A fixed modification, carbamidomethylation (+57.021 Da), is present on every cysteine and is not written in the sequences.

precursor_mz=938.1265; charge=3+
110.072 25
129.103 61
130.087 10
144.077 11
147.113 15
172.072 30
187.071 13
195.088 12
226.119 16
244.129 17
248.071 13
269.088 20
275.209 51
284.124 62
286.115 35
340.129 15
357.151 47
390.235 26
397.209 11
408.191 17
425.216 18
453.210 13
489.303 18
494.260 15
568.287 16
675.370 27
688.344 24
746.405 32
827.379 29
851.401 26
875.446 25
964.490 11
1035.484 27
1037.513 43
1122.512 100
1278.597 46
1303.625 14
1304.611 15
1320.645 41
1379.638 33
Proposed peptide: NGNALYGHPLPADITGVSCEAGEVDKK
Estimated confidence: 0.99
Formula: C120H190N34O42S | Monoisotopic mass: 2811.3498 Da | Error: +2.8 ppm | Intensity explained: 86% | Backbone bonds with an ion: 17 of 26 | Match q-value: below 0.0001 | Source protein: Knotted carbamoyltransferase YgeW (ygeW, A0A0B7GWW4) | Position in protein: 321-347 | Observed mass: 2811.358 Da
Ions assigned:
147.113  y1
275.209  y2
390.235  y3
489.303  y4
675.370  y6
746.405  y7
875.446  y8
1035.484  y9
1122.512  y10
1278.597  y12
1379.638  y13
172.072  b2
286.115  b3
357.151  b4
827.379  b8
1037.513  b10
1320.645  b13
129.103  y1-H2O
130.087  y1-NH3
269.088  b3-NH3
340.129  b4-NH3
453.210  b5-NH3
144.077  a2
187.071  internal-AD
195.088  internal-GH
244.129  internal-DK
248.071  internal-SC
284.124  internal-PAD
397.209  internal-LPAD
494.260  internal-PLPAD
110.072  Imm-H

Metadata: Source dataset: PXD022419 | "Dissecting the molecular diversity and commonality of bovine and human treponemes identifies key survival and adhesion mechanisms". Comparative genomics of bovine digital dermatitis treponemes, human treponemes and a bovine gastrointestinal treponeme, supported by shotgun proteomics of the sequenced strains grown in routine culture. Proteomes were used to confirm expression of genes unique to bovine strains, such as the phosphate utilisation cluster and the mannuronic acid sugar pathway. Sample details: material: cell pellet. Peptides were generated by digestion with trypsin. Instrument | Q Exactive.